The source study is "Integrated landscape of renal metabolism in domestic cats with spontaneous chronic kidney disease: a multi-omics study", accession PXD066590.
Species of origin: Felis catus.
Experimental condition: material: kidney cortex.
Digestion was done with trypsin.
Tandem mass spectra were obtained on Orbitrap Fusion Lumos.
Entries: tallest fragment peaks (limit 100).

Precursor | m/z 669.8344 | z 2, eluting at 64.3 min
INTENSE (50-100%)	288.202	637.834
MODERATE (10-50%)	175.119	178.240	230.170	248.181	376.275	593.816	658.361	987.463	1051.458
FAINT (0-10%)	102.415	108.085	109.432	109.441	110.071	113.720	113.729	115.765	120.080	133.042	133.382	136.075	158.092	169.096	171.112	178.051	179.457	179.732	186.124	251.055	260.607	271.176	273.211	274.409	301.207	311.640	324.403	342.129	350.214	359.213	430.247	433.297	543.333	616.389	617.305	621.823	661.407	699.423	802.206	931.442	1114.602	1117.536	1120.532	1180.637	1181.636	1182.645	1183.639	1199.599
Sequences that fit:
  (tmt)-AEIDM(ox)MDIR (65%)
  (tmt)-AEIDMM(ox)DIR (30%)
Peak labels, taking the likeliest candidate:
m/z 158.092: y1-NH3
m/z 175.119: y1
m/z 230.170: cleaved tag
m/z 271.176: y2-NH3
m/z 273.211: a1
m/z 288.202: y2
m/z 301.207: b1
m/z 430.247: b2
m/z 543.333: b3
m/z 617.305: y5-CH4SO
m/z 637.834: precursor-CH4SO^2+
m/z 658.361: b4
m/z 987.463: b7-CH4SO
m/z 1051.458: b7